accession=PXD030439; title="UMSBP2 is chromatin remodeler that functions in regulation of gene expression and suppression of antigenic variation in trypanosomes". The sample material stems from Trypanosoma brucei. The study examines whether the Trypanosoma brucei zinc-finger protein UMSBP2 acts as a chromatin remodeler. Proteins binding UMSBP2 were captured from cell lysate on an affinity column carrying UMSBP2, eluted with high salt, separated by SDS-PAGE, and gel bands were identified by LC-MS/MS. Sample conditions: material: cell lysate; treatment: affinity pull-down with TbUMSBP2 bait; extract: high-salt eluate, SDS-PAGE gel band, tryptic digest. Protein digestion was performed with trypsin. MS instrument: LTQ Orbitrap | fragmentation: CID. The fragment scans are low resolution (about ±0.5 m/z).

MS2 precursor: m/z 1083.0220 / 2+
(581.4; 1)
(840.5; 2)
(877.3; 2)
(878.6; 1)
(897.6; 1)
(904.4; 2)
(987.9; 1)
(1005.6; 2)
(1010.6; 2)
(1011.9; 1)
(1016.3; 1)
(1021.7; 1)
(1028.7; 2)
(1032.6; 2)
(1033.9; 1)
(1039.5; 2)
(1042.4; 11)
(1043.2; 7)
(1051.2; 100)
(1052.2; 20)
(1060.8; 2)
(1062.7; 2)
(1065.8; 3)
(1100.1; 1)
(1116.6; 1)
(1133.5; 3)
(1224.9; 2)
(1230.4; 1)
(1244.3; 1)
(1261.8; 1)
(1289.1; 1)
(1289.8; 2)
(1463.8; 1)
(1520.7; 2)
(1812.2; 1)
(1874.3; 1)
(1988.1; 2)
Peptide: M[+15.9949]REIVC[+57.0215]VQAGQC[+71.0371]GNQIGSK [35%]; or another sequence or form [65%]
Measured neutral mass: 2164.029 Da
Ion assignments: 1032.6 (b8); 1062.7 (y10); 1133.5 (y11)